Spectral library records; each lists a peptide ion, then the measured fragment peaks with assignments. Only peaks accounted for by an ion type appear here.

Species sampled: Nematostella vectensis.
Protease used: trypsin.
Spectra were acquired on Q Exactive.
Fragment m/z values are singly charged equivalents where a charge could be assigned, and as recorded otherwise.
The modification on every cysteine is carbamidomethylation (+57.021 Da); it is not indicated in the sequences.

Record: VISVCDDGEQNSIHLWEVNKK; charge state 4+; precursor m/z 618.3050
mz 185.16 abund 100.0 "a2", mz 2071.95 abund 98.5 "y17",
mz 1478.78 abund 80.0 "y12-NH3", mz 1911.91 abund 66.2 "y16",
mz 1681.86 abund 58.1 "y14", mz 1367.74 abund 55.6 "y11",
mz 1796.88 abund 49.8 "y15", mz 1495.80 abund 49.6 "y12",
mz 803.44 abund 45.4 "y6", mz 1053.58 abund 39.0 "y8",
mz 2054.93 abund 35.8 "y17-NH3", mz 213.16 abund 34.4 "b2",
mz 1253.70 abund 27.6 "y10", mz 282.18 abund 26.2 "b3-H2O",
mz 391.09 abund 23.9 "int CDD", mz 302.10 abund 21.3 "int DGE",
mz 187.11 abund 21.1 "int SV", mz 1624.83 abund 19.5 "y13",
mz 381.25 abund 17.8 "b4-H2O", mz 276.06 abund 16.2 "int CD",
mz 739.40 abund 16.0 "y12-H2O++", mz 947.46 abund 14.5 "y16-H2O++",
mz 300.19 abund 13.7 "b3", mz 389.25 abund 13.3 "y3",
mz 187.07 abund 12.5 "int GE", mz 201.12 abund 11.8 "int IS",
mz 947.95 abund 10.9 "y16-NH3++", mz 890.43 abund 10.2 "y15-NH3++",
mz 488.32 abund 9.9 "y4", mz 675.86 abund 9.9 "y11-NH3++"
Confidence: almost certain, 99%

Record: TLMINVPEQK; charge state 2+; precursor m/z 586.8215
mz 187.14 abund 100.0 "a2", mz 501.27 abund 70.0 "y4",
mz 86.10 abund 64.4 "immonium L/I", mz 215.14 abund 64.3 "b2",
mz 129.10 abund 31.1 "y1-H2O", mz 958.50 abund 30.2 "y8",
mz 714.38 abund 27.2 "y6", mz 827.46 abund 22.3 "y7",
mz 101.07 abund 22.0 "immonium Q", mz 104.05 abund 21.9 "immonium M",
mz 217.14 abund 18.9 "int LM-CO", mz 84.08 abund 16.8 "immonium K-NH3",
mz 147.11 abund 13.1 "y1", mz 346.18 abund 12.0 "b3",
mz 600.34 abund 11.4 "y5", mz 84.04 abund 11.1 "immonium E-H2O",
mz 275.17 abund 10.0 "y2", mz 355.16 abund 9.3 "int PEQ",
mz 359.17 abund 9.0 "int MIN", mz 258.14 abund 8.0 "y2-NH3",
mz 130.09 abund 7.9 "y1-NH3", mz 228.13 abund 7.8 "int IN",
mz 102.06 abund 7.3 "immonium E", mz 245.13 abund 5.7 "int LM",
mz 697.35 abund 4.8 "y6-NH3", mz 200.14 abund 4.5 "int IN-CO",
mz 326.17 abund 4.2 "int VPE", mz 197.13 abund 4.2 "b2-H2O",
mz 484.25 abund 4.0 "y4-NH3"
Confidence: almost certain, 99%

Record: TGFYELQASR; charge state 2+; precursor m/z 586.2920
mz 120.08 abund 100.0 "immonium F", mz 86.10 abund 58.9 "immonium L/I",
mz 866.44 abund 51.1 "y7", mz 703.37 abund 41.1 "y6",
mz 574.33 abund 31.2 "y5", mz 136.08 abund 20.7 "immonium Y",
mz 175.12 abund 19.8 "y1", mz 306.14 abund 18.8 "b3",
mz 461.25 abund 17.7 "y4", mz 159.08 abund 15.2 "b2",
mz 283.14 abund 13.8 "int FY-CO", mz 333.19 abund 12.0 "y3",
mz 1013.51 abund 7.6 "y8", mz 131.08 abund 6.9 "a2",
mz 102.06 abund 6.0 "immonium E", mz 262.15 abund 5.8 "y2",
mz 311.14 abund 5.7 "int FY", mz 293.11 abund 5.5 "int YE",
mz 84.04 abund 4.2 "immonium E-H2O", mz 214.15 abund 3.6 "int LQ-CO",
mz 1070.52 abund 3.3 "y9", mz 288.13 abund 3.2 "b3-H2O",
mz 685.36 abund 3.2 "y6-H2O", mz 242.15 abund 2.7 "int LQ",
mz 101.07 abund 2.6 "immonium Q", mz 580.24 abund 2.6 "b5-H2O"
Confidence: almost certain, 99%

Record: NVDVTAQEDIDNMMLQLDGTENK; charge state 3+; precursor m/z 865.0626
mz 776.38 abund 100.0 "y7", mz 663.29 abund 74.3 "y6",
mz 1148.56 abund 63.3 "y10", mz 548.27 abund 61.2 "y5",
mz 904.44 abund 60.6 "y8", mz 186.12 abund 60.1 "a2",
mz 329.15 abund 55.4 "b3", mz 887.41 abund 55.4 "y8-NH3",
mz 1017.52 abund 55.0 "y9", mz 214.12 abund 44.1 "b2",
mz 1314.58 abund 28.8 "b12", mz 261.16 abund 26.0 "y2",
mz 529.26 abund 25.8 "b5", mz 428.21 abund 23.2 "b4",
mz 1508.67 abund 22.1 "y13", mz 886.42 abund 20.5 "y8-H2O",
mz 1279.60 abund 19.3 "y11", mz 972.42 abund 16.1 "b9",
mz 372.19 abund 15.6 "y3-H2O", mz 582.28 abund 14.6 "b6-H2O",
mz 242.15 abund 13.5 "int LQ", mz 600.30 abund 13.4 "b6",
mz 728.36 abund 12.9 "b7", mz 857.40 abund 11.9 "b8",
mz 1200.54 abund 11.6 "b11", mz 491.25 abund 11.6 "y4",
mz 230.08 abund 10.7 "int DN", mz 511.25 abund 10.1 "b5-H2O",
mz 1445.62 abund 10.0 "b13", mz 390.20 abund 9.8 "y3",
mz 759.35 abund 9.6 "y7-NH3", mz 201.12 abund 9.6 "int VT",
mz 1085.51 abund 9.0 "b10", mz 711.34 abund 8.0 "b7-NH3",
mz 999.51 abund 7.9 "y9-H2O", mz 758.36 abund 7.5 "y7-H2O"
Confidence: almost certain, 99%